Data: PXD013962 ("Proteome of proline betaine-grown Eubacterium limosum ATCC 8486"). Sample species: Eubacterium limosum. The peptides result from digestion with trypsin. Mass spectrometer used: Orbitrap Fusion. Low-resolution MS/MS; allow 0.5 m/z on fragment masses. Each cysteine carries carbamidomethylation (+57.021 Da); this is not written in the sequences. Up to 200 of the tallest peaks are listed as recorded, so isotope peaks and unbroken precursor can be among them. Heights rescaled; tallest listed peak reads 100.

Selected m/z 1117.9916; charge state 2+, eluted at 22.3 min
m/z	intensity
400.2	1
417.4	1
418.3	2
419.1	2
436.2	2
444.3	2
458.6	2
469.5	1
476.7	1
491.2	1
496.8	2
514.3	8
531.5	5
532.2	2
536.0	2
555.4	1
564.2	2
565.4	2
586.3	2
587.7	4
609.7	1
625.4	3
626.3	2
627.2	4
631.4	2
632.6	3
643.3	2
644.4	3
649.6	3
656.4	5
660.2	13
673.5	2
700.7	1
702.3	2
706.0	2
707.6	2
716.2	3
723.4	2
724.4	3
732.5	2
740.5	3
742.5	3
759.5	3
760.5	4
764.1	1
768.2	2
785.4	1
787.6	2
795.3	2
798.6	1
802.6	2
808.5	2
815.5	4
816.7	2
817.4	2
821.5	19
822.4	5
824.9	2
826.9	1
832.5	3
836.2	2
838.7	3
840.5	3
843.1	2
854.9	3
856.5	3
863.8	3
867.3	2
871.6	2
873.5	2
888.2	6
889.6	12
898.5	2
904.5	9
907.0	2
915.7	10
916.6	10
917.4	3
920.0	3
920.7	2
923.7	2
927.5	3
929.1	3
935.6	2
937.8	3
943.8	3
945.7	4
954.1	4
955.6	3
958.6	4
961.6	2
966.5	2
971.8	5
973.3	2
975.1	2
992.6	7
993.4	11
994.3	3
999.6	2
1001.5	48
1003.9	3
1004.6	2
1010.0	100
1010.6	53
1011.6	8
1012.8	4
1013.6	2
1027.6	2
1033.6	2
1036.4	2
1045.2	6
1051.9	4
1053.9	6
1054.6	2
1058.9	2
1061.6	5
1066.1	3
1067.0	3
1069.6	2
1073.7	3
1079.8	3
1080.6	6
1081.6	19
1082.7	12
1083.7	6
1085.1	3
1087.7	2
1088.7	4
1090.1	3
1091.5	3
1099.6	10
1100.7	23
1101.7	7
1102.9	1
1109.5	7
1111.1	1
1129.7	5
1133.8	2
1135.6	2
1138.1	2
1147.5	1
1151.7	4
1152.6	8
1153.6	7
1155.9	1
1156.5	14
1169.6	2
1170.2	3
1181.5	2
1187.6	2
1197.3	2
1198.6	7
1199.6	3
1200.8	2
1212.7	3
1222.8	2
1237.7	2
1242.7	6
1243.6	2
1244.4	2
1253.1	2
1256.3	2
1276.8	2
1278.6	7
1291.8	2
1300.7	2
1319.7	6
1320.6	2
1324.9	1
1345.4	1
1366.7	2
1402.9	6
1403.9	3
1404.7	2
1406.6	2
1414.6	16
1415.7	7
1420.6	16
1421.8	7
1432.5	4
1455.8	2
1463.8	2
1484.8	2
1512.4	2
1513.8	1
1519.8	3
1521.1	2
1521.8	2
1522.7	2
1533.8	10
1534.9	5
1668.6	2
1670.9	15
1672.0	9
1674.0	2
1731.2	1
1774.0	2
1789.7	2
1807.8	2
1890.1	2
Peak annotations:
y5+	564.2
y8+ +GSL	821.5
y10+ +GD	993.4
y11+ +Y	1156.5
y12+ +Y	1319.7
y13+ +T	1420.6
y14+ +L	1533.8
y15+ +H	1670.9
y16++ +H	904.5
y18++ +PN	1010.0
b7+	815.5
b10+ +TYY	1242.7
b12+ +GD	1414.6
b9-H2O+	1061.6
y12++ or y6-NH3+	660.2
b7+ isotope	816.7
y8+ isotope	822.4
y10+ isotope	994.3
b10+ isotope	1243.6
y12+ isotope	1320.6
b12+ isotope	1415.7
y13+ isotope	1421.8
y14+ isotope	1534.9
Candidate peptides:
#1 TDPNHHLTYYGDGSLGCAEK (high)
Mods: only the fixed ones
Elemental formula: C95H139N27O34S
Theoretical neutral mass: 2233.9698 Da
Precursor error: -0.5 ppm
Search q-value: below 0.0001
Neutral mass: 2233.969 Da
Order taken from the database: T1-D2, P3-N4, G11-D12, G13-L15, G16-K20